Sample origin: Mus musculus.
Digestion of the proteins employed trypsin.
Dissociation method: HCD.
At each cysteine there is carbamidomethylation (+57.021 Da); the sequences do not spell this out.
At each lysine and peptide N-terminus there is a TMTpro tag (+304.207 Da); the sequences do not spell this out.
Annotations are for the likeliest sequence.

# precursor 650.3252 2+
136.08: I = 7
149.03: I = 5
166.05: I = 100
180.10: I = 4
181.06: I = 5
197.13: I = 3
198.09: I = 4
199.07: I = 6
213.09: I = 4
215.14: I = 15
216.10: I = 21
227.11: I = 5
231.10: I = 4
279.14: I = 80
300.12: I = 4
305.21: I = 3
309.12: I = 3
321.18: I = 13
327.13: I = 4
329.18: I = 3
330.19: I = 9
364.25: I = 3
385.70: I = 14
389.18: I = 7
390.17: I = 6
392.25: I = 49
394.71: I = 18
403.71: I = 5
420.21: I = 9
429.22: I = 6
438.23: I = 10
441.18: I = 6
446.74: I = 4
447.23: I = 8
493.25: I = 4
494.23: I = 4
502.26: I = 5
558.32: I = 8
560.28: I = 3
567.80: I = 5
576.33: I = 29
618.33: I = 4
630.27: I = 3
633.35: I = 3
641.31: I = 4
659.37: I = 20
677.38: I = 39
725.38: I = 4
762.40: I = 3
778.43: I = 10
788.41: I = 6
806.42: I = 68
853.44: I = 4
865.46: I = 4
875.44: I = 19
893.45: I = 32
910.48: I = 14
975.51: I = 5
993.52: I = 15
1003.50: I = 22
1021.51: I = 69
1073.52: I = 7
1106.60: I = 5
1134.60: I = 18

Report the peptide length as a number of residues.
Number of residues: 9.

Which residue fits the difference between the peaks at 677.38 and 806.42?
The difference is 129.04, which corresponds to glutamate (E), residue mass 129.04.

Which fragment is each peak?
[(166.05, "y1 +M[Oxidation]"), (279.14, "y2 +L"), (494.23, "y4 +SQ"), (392.25, "b1 +S"), (576.33, "b3 +PS"), (677.38, "b4 +T"), (806.42, "b5 +E"), (893.45, "b6 +S"), (1021.51, "b7 +Q"), (1134.60, "b8 +L"), (215.14, "y2-CH4SO"), (389.18, "y3-H2O"), (390.17, "y3-NH3"), (558.32, "b3-H2O"), (659.37, "b4-H2O"), (788.41, "b5-H2O"), (875.44, "b6-H2O"), (1003.50, "b7-H2O"), (364.25, "a1"), (778.43, "a5"), (865.46, "a6"), (993.52, "a7"), (1106.60, "a8"), (618.33, "parent-CH4SO^2+"), (198.09, "int SQ-H2O"), (213.09, "int TE-H2O"), (216.10, "int SQ"), (231.10, "int TE"), (329.18, "int SQL"), (630.27, "int PSTESQ"), (305.21, "whole tag")]

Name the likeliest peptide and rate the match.
SPSTESQLM[Oxidation]
How sure: confident, 99%
Could also be: none

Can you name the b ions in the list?
b1, b3, b4, b5, b6, b7 and b8.